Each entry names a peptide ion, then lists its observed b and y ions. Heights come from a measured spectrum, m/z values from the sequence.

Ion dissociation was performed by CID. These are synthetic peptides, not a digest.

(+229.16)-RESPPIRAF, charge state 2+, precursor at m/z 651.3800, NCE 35
- m/z 237.123 (I=2.0) = y2
- m/z 302.184 (I=1.0) = y5(2+)
- m/z 350.203 (I=3.0) = b4(2+)
- m/z 350.711 (I=3.0) = y6(2+)
- m/z 386.271 (I=34.0) = b1
- m/z 393.224 (I=6.0) = y3
- m/z 394.227 (I=3.0) = y7(2+)
- m/z 398.729 (I=10.0) = b5(2+)
- m/z 455.271 (I=14.0) = b6(2+)
- m/z 458.748 (I=4.0) = y8(2+)
- m/z 506.309 (I=5.0) = y4
- m/z 515.314 (I=32.0) = b2
- m/z 533.322 (I=100.0) = b7(2+)
- m/z 568.841 (I=52.0) = b8(2+)
- m/z 602.346 (I=27.0) = b3
- m/z 603.361 (I=13.0) = y5
- m/z 699.399 (I=2.0) = b4
- m/z 700.414 (I=48.0) = y6
- m/z 787.446 (I=65.0) = y7
- m/z 796.451 (I=2.0) = b5
- m/z 909.536 (I=12.0) = b6
- m/z 916.489 (I=40.0) = y8

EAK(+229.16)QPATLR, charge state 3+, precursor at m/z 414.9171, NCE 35
- m/z 175.119 (I=10.0) = y1
- m/z 201.087 (I=3.0) = b2
- m/z 230.648 (I=4.0) = y4(2+)
- m/z 279.676 (I=52.0) = b3(2+)
- m/z 288.203 (I=5.0) = y2
- m/z 343.203 (I=11.0) = y6(2+)
- m/z 343.705 (I=28.0) = b4(2+)
- m/z 389.251 (I=15.0) = y3
- m/z 392.232 (I=25.0) = b5(2+)
- m/z 427.750 (I=2.0) = b6(2+)
- m/z 460.288 (I=7.0) = y4
- m/z 521.832 (I=7.0) = y7(2+)
- m/z 534.816 (I=4.0) = b8(2+)
- m/z 557.341 (I=100.0) = y5
- m/z 558.345 (I=30.0) = b3
- m/z 685.399 (I=1.0) = y6
- m/z 686.403 (I=5.0) = b4

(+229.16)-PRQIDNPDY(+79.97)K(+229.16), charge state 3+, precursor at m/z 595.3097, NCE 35
- m/z 242.166 (I=2.0) = b2(2+)
- m/z 306.195 (I=1.0) = b3(2+)
- m/z 327.223 (I=2.0) = b1
- m/z 362.737 (I=3.0) = b4(2+)
- m/z 367.670 (I=2.0) = y3(2+)
- m/z 376.276 (I=16.0) = y1
- m/z 416.196 (I=21.0) = y4(2+)
- m/z 420.250 (I=100.0) = b5(2+)
- m/z 473.218 (I=5.0) = y5(2+)
- m/z 477.272 (I=48.0) = b6(2+)
- m/z 483.324 (I=6.0) = b2
- m/z 525.798 (I=6.0) = b7(2+)
- m/z 530.731 (I=7.0) = y6(2+)
- m/z 583.312 (I=46.0) = b8(2+)
- m/z 587.273 (I=23.0) = y7(2+)
- m/z 611.383 (I=2.0) = b3
- m/z 619.305 (I=21.0) = y2
- m/z 651.302 (I=2.0) = y8(2+)
- m/z 704.827 (I=8.0) = b9(2+)
- m/z 724.467 (I=2.0) = b4
- m/z 729.353 (I=3.0) = y9(2+)
- m/z 734.332 (I=8.0) = y3
- m/z 831.385 (I=23.0) = y4
- m/z 839.494 (I=3.0) = b5
- m/z 945.428 (I=22.0) = y5
- m/z 953.537 (I=4.0) = b6
- m/z 1060.455 (I=1.0) = y6

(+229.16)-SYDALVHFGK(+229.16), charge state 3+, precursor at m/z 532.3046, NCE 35
- m/z 359.216 (I=100.0) = y4(2+)
- m/z 376.276 (I=8.0) = y1
- m/z 408.750 (I=11.0) = y5(2+)
- m/z 433.297 (I=88.0) = y2
- m/z 480.266 (I=1.0) = b2
- m/z 500.811 (I=29.0) = y7(2+)
- m/z 508.274 (I=78.0) = b7(2+)
- m/z 580.366 (I=94.0) = y3
- m/z 581.808 (I=64.0) = b8(2+)
- m/z 595.292 (I=28.0) = b3
- m/z 666.330 (I=10.0) = b4
- m/z 717.424 (I=21.0) = y4
- m/z 779.414 (I=27.0) = b5
- m/z 816.493 (I=2.0) = y5
- m/z 878.482 (I=67.0) = b6

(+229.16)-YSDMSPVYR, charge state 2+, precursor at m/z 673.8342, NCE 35
- m/z 338.182 (I=2.0) = y2
- m/z 376.692 (I=3.0) = y6(2+)
- m/z 393.234 (I=11.0) = b1
- m/z 480.266 (I=6.0) = b2
- m/z 534.303 (I=7.0) = y4
- m/z 595.292 (I=100.0) = b3
- m/z 621.336 (I=11.0) = y5
- m/z 726.333 (I=7.0) = b4
- m/z 752.376 (I=92.0) = y6
- m/z 813.365 (I=23.0) = b5
- m/z 867.403 (I=6.0) = y7
- m/z 910.418 (I=2.0) = b6
- m/z 954.435 (I=17.0) = y8
- m/z 1009.486 (I=23.0) = b7
- m/z 1172.550 (I=13.0) = b8

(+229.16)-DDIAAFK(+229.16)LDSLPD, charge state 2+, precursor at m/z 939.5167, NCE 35
- m/z 345.197 (I=4.0) = b1
- m/z 460.224 (I=13.0) = b2
- m/z 573.308 (I=4.0) = b3
- m/z 610.358 (I=6.0) = b7(2+)
- m/z 644.345 (I=5.0) = b4
- m/z 653.366 (I=1.0) = y10(2+)
- m/z 659.325 (I=1.0) = y6
- m/z 666.900 (I=8.0) = b8(2+)
- m/z 709.908 (I=2.0) = y11(2+)
- m/z 715.382 (I=7.0) = b5
- m/z 724.414 (I=63.0) = b9(2+)
- m/z 767.930 (I=49.0) = b10(2+)
- m/z 824.472 (I=100.0) = b11(2+)
- m/z 862.451 (I=4.0) = b6
- m/z 872.998 (I=7.0) = b12(2+)
- m/z 1016.583 (I=2.0) = y7
- m/z 1163.651 (I=3.0) = y8
- m/z 1219.709 (I=2.0) = b7
- m/z 1234.688 (I=3.0) = y9
- m/z 1305.725 (I=3.0) = y10
- m/z 1418.809 (I=6.0) = y11
- m/z 1447.820 (I=1.0) = b9
- m/z 1533.836 (I=3.0) = y12
- m/z 1534.852 (I=2.0) = b10
- m/z 1647.936 (I=1.0) = b11

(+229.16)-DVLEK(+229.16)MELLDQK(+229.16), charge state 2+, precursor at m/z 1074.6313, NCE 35
- m/z 345.197 (I=6.0) = b1
- m/z 376.276 (I=12.0) = y1
- m/z 444.266 (I=5.0) = b2
- m/z 487.790 (I=15.0) = y6(2+)
- m/z 504.334 (I=67.0) = y2
- m/z 557.350 (I=6.0) = b3
- m/z 619.361 (I=12.0) = y3
- m/z 652.370 (I=2.0) = b7(2+)
- m/z 686.392 (I=10.0) = b4
- m/z 708.912 (I=3.0) = b8(2+)
- m/z 731.939 (I=14.0) = y8(2+)
- m/z 732.445 (I=14.0) = y4
- m/z 765.454 (I=2.0) = b9(2+)
- m/z 796.460 (I=5.0) = y9(2+)
- m/z 822.968 (I=21.0) = b10(2+)
- m/z 845.529 (I=18.0) = y5
- m/z 853.002 (I=6.0) = y10(2+)
- m/z 886.997 (I=5.0) = b11(2+)
- m/z 902.536 (I=66.0) = y11(2+)
- m/z 974.572 (I=13.0) = y6
- m/z 1043.650 (I=16.0) = b5
- m/z 1105.612 (I=12.0) = y7
- m/z 1174.691 (I=10.0) = b6
- m/z 1303.733 (I=22.0) = b7
- m/z 1416.817 (I=14.0) = b8
- m/z 1462.870 (I=14.0) = y8
- m/z 1529.901 (I=17.0) = b9
- m/z 1591.913 (I=7.0) = y9
- m/z 1644.928 (I=100.0) = b10
- m/z 1704.997 (I=4.0) = y10
- m/z 1772.987 (I=6.0) = b11
- m/z 1804.065 (I=3.0) = y11

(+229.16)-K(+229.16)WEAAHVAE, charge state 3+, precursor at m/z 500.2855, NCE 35
- m/z 148.060 (I=1.0) = y1
- m/z 219.098 (I=5.0) = y2
- m/z 318.166 (I=2.0) = y3
- m/z 451.779 (I=100.0) = b3(2+)
- m/z 455.225 (I=2.0) = y4
- m/z 487.297 (I=2.0) = b4(2+)
- m/z 522.816 (I=20.0) = b5(2+)
- m/z 591.345 (I=100.0) = b6(2+)
- m/z 640.879 (I=29.0) = b7(2+)
- m/z 676.398 (I=5.0) = b8(2+)

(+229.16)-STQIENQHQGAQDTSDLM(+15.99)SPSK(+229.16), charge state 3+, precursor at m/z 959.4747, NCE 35
- m/z 376.276 (I=8.9) = y1
- m/z 418.250 (I=1.8) = b2
- m/z 463.308 (I=5.4) = y2
- m/z 546.308 (I=12.5) = b3
- m/z 560.361 (I=60.7) = y3
- m/z 584.301 (I=19.6) = b8(2+)
- m/z 647.393 (I=57.1) = y4
- m/z 648.331 (I=92.9) = b9(2+)
- m/z 659.393 (I=14.3) = b4
- m/z 676.841 (I=30.3) = b10(2+)
- m/z 712.360 (I=44.7) = b11(2+)
- m/z 727.356 (I=1.8) = y11(2+)
- m/z 762.874 (I=5.4) = y12(2+)
- m/z 776.389 (I=42.8) = b12(2+)
- m/z 788.435 (I=28.6) = b5
- m/z 791.385 (I=3.6) = y13(2+)
- m/z 794.428 (I=25.0) = y5
- m/z 833.903 (I=100.0) = b13(2+)
- m/z 855.414 (I=3.6) = y14(2+)
- m/z 884.427 (I=10.7) = b14(2+)
- m/z 902.478 (I=19.6) = b6
- m/z 907.512 (I=37.5) = y6
- m/z 923.944 (I=10.7) = y15(2+)
- m/z 927.943 (I=14.3) = b15(2+)
- m/z 985.456 (I=100.0) = b16(2+)
- m/z 1022.539 (I=10.7) = y7
- m/z 1030.537 (I=33.9) = b7
- m/z 1041.998 (I=41.1) = b17(2+)
- m/z 1044.995 (I=3.6) = y17(2+)
- m/z 1109.571 (I=21.4) = y8
- m/z 1115.516 (I=33.9) = b18(2+)
- m/z 1159.032 (I=17.9) = b19(2+)
- m/z 1167.596 (I=33.9) = b8
- m/z 1210.619 (I=28.6) = y9
- m/z 1251.074 (I=1.8) = b21(2+)
- m/z 1280.611 (I=3.6) = y21(2+)
- m/z 1295.654 (I=8.9) = b9
- m/z 1325.646 (I=14.3) = y10
- m/z 1352.676 (I=5.4) = b10
- m/z 1423.713 (I=3.6) = b11
- m/z 1453.704 (I=5.4) = y11
- m/z 1524.741 (I=1.8) = y12
- m/z 1581.763 (I=10.7) = y13

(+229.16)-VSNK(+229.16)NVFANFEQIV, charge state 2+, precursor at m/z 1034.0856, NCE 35
- m/z 624.379 (I=4.0) = b7(2+)
- m/z 659.898 (I=5.0) = b8(2+)
- m/z 716.919 (I=12.0) = b9(2+)
- m/z 790.453 (I=12.0) = b10(2+)
- m/z 854.975 (I=35.0) = b11(2+)
- m/z 887.571 (I=2.0) = b4
- m/z 919.004 (I=100.0) = b12(2+)
- m/z 967.488 (I=3.0) = y8
- m/z 975.546 (I=54.0) = b13(2+)
- m/z 1001.614 (I=3.0) = b5
- m/z 1100.683 (I=6.0) = b6
- m/z 1247.751 (I=5.0) = b7
- m/z 1318.788 (I=4.0) = b8
- m/z 1432.831 (I=2.0) = b9
- m/z 1579.900 (I=1.0) = b10
- m/z 1708.942 (I=2.0) = b11